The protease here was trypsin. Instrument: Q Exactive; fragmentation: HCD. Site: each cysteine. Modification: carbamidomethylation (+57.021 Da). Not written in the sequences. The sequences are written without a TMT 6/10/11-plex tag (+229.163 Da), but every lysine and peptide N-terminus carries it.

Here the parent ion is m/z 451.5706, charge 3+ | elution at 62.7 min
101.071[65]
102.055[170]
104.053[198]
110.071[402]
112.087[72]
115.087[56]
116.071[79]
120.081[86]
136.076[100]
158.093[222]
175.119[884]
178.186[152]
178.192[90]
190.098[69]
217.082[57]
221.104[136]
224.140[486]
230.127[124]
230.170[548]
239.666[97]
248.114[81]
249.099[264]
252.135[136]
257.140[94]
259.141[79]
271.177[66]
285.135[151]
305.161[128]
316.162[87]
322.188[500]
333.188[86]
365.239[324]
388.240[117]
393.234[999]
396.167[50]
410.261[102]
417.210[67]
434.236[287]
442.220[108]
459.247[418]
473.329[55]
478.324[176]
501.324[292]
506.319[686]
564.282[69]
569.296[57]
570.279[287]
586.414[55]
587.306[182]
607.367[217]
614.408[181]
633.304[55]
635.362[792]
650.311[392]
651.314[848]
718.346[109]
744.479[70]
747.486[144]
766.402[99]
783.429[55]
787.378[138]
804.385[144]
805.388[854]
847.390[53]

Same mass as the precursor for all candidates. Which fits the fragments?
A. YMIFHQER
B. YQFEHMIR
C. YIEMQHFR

It is C, YIEMQHFR. Matched b and y ions per candidate: 2 for A, 2 for B and 11 for C.

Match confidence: 99%
Peaks accounted for: y1 +R at 175.12, y2 +F at 322.19, y3 +H at 459.25, y3^2+ at 230.13, y4 +Q at 587.31, y5 +M at 718.35, y6 +E at 847.39, b1 +Y at 393.23, b2 +I at 506.32, b3 +E at 635.36, b4 +M at 766.40, y1-NH3 at 158.09, y2-NH3 at 305.16, y3-NH3 at 442.22, y4-H2O at 569.30, y4-NH3 at 570.28, a1 at 365.24, a2 at 478.32, a3 at 607.37, HF-CO internal at 257.14, HF internal at 285.14, Imm-Q at 101.07, Imm-E at 102.06, Imm-M at 104.05, Imm-H at 110.07, Imm-R-NH3 at 112.09, Imm-F at 120.08, Imm-Y at 136.08, tag ion at 230.17